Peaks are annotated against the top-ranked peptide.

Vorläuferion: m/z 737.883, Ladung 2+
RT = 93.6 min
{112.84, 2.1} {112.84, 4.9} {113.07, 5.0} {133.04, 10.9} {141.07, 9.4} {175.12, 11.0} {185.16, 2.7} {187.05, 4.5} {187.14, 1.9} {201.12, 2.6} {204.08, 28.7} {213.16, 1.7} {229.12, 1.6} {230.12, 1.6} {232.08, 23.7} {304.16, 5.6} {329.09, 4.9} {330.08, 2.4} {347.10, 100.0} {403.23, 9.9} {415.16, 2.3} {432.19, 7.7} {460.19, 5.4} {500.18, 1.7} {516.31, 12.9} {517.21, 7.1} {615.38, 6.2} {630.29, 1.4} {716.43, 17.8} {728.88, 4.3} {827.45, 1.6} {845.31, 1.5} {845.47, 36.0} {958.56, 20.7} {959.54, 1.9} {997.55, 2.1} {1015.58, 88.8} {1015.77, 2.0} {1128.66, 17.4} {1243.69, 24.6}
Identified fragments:
175.12  y1
304.16  y2
403.23  y3
516.31  y4
615.38  y5
716.43  y6
845.47  y7
958.56  y8
1015.58  y9
1128.66  y10
1243.69  y11
232.08  b2
347.10  b3
460.19  b4
517.21  b5
630.29  b6
329.09  b3-H2O
133.04  a1
204.08  a2
432.19  a4
728.88  parent-H2O^2
185.16  internal VI-CO
201.12  internal TV
213.16  internal VI
229.12  internal DL
Match: C(cam)ADLGLETVIVER, 0.99
Chemical formula: C62H107N17O22S | Matched intensity: 91% | Backbone bonds with an ion: 11 of 12 | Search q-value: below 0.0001 | Protein's organism: Escherichia coli

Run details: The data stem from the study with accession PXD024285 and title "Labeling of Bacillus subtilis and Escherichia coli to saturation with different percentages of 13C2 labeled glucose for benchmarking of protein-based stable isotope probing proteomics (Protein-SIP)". Species listed for the study: Escherichia coli and Bacillus subtilis subsp. subtilis 6051-HGW. Benchmark for protein-based stable isotope probing: Escherichia coli and Bacillus subtilis pure cultures were grown to saturation labeling with glucose in which 0 to 10% was replaced by single-carbon labeled 13C2 glucose (eight levels, triplicate cultures). Proteomes were measured to test algorithms estimating 13C content of peptides. Digestion was done with trypsin. Instrument = Q Exactive Plus; fragmentation = HCD.